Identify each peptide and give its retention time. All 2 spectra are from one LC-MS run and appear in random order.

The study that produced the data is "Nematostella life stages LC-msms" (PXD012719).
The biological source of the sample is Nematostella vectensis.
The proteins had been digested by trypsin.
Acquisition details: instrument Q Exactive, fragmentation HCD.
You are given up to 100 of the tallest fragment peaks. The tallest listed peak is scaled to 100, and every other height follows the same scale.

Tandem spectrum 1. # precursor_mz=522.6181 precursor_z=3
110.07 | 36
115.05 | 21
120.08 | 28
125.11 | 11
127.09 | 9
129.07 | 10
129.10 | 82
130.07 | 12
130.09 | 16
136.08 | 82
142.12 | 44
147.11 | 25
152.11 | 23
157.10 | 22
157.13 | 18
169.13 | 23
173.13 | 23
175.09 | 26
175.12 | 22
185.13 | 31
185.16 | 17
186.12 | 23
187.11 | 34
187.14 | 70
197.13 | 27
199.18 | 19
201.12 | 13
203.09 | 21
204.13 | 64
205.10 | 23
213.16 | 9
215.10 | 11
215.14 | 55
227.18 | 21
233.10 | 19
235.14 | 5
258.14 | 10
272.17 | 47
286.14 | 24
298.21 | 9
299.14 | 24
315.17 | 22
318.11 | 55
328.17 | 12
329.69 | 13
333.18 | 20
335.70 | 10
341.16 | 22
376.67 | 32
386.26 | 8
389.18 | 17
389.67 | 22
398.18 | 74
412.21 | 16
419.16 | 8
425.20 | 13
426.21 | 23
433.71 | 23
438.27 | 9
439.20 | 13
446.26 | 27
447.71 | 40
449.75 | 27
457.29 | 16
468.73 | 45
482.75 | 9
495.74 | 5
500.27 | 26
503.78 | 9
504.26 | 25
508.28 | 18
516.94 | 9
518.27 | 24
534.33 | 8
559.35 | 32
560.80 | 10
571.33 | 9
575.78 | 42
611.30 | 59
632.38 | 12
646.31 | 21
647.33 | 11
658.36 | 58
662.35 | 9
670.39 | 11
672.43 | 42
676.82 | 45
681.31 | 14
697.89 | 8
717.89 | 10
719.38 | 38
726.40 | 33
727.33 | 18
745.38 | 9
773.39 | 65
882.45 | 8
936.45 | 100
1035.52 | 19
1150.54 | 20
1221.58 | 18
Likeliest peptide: (+43.01)-AGTDRHNVLLLEGK, probability 85%
Ion assignments: 110.07: immonium H, 115.05: b1, 129.10: y1-18, 130.09: y1-17, 147.11: y1, 186.12: y2-18, 187.11: y2-17, 204.13: y2, 315.17: y3-18, 333.18: y3, 341.16: b6^2, 386.26: y7^2, 389.67: b7-17^2, 398.18: b7^2, 439.20: b8-17^2, 446.26: y4, 447.71: b8^2, 495.74: b9-17^2, 504.26: b9^2, 516.94: p-17^3, 559.35: y5, 560.80: b10^2, 672.43: y6, 681.31: b6, 697.89: y12^2, 717.89: y13-17^2, 726.40: y13^2
Retention time: 64.9 min

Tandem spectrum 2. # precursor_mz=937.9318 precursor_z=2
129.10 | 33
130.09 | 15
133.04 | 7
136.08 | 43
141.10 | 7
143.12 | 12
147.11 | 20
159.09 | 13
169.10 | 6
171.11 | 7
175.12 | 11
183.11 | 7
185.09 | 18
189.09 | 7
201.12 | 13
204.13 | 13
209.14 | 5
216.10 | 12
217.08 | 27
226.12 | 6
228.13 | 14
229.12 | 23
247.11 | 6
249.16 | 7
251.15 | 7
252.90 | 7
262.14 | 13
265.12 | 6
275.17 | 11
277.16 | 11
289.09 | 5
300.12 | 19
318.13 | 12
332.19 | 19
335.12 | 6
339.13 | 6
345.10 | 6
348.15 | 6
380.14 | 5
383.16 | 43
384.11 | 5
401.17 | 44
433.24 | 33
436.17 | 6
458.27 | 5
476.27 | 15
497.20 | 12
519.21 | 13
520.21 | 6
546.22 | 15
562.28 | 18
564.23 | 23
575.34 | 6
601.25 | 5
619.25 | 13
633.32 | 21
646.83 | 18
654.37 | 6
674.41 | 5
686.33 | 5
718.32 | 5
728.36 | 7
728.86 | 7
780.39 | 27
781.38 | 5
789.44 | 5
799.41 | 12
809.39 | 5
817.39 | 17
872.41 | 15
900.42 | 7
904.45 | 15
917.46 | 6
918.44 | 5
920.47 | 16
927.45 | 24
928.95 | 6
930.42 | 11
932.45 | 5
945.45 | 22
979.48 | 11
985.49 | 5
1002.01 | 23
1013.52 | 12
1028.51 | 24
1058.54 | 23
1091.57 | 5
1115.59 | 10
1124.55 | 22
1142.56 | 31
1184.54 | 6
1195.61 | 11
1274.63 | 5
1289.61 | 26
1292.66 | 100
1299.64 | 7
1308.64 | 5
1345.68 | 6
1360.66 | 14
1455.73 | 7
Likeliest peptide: IGGGDDAFNTFFAETGAGK, probability 99%
Ion assignments: 129.10: y1-18, 130.09: y1-17, 143.12: a2, 147.11: y1, 171.11: b2, 204.13: y2, 228.13: b3, 275.17: y3, 332.19: y4, 345.10: int(GGDD), 348.15: int(FAE), 433.24: y5, 497.20: b6-18, 562.28: y6, 633.32: y7, 780.39: y8, 927.45: y9, 1028.51: y10, 1289.61: y12, 1360.66: y13
Retention time: 113.0 min